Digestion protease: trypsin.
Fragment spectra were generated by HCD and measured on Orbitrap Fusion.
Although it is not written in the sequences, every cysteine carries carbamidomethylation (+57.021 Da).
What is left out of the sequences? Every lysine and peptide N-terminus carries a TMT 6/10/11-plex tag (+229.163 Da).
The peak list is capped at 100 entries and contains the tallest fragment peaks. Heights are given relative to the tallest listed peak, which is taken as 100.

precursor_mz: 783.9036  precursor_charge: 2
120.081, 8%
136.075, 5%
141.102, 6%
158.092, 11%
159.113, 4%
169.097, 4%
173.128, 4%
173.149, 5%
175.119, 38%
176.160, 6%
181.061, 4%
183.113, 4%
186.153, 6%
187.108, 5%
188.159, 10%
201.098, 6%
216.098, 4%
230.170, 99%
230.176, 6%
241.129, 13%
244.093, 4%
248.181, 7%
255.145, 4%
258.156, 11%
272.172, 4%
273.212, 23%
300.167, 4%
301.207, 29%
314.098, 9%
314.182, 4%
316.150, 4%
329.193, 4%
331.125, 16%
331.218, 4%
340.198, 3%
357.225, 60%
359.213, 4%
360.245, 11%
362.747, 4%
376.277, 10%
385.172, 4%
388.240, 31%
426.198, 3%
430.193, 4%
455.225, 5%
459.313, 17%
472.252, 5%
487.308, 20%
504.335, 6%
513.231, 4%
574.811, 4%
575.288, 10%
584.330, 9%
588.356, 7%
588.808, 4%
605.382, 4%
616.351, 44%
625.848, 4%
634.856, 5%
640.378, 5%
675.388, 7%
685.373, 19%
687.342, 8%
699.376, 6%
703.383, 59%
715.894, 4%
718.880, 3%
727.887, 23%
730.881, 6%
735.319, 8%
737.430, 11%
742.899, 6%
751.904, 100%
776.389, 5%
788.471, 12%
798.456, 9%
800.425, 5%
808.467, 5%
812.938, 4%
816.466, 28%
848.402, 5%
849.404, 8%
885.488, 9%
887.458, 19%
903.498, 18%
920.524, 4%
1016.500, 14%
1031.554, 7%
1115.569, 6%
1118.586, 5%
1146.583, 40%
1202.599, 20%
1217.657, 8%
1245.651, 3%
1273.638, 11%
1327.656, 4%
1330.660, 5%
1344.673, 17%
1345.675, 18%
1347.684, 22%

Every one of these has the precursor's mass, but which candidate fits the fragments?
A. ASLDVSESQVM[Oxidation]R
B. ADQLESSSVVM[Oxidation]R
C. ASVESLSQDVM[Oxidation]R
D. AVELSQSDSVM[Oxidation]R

Option C, ASVESLSQDVM[Oxidation]R.

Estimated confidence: 99%
Interpreted peaks: precursor-CH4SO++ (751.904), tag ion (230.170), y3-CH4SO (357.225), b5 (703.383), b4 (616.351), b9 (1146.583), y1 (175.119), b2 (388.240), b1 (301.207), b6 (816.466), a1 (273.212), b3 (487.308), y11-CH4SO (1202.599), b5-H2O (685.373), y8-CH4SO (887.458), b7 (903.498), a3 (459.313), SQD internal (331.125), y9-CH4SO (1016.500), a6 (788.471), y2-CH4SO (258.156), a2 (360.245), y1-NH3 (158.092), b7-H2O (885.488), b6-H2O (798.456), y6-CH4SO (687.342), a10 (1217.657), a5 (675.388), b8 (1031.554), a4 (588.356), y10-CH4SO (1115.569), y4-CH4SO (472.252), y7-CH4SO (800.425), a9 (1118.586), SQDV internal (430.193), SVE internal (316.150), b10 (1245.651)
Probable co-eluting peptide: ETDCLLTQK, 2+, precursor 783.43. Ions: y1 (376.277), y2 (504.335), b3 (575.288), y3 (605.382), b4 (735.319), b5 (848.402)